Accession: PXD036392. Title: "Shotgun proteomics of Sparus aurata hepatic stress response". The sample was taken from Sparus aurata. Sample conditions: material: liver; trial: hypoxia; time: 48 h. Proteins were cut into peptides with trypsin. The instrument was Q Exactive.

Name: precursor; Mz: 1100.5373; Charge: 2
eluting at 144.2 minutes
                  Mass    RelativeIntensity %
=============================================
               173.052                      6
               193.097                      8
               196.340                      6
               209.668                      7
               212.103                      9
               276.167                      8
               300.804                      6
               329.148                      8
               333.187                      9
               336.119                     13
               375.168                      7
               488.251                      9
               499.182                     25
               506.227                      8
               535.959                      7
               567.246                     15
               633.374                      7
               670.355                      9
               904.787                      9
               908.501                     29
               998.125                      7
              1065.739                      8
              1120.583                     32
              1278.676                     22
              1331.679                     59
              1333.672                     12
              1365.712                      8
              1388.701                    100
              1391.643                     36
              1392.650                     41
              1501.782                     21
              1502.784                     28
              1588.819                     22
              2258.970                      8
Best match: YGYDLSLGPNPDFQMLLTR (confidence 98%)
Formula: C100H150N24O30S
Theoretical neutral mass: 2199.0670 Da
Mass error: -3.2 ppm
Share of listed intensity explained: 59%
Bonds covered: 9 of 18
Protein match: Pyridoxal phosphate homeostasis protein (PLPBP, A0A671TTM1)
Residues: 185-203
Protein's organism: Sparus aurata
Precursor neutral mass: 2199.060 Da
Order not fixed by the main ion series: Y1-D4, P9-N10, P11-D12, F13-Q14, M15-L17, T18-R19
Annotation: 193.10 is a2, 212.10 is internal PN, 276.17 is y2, 336.12 is internal GYD, 499.18 is b4, 633.37 is y5, 908.50 is y7, 1120.58 is y9, 1331.68 is y11, 1388.70 is y12, 1501.78 is y13, 1502.78 is y13 13C, 1588.82 is y14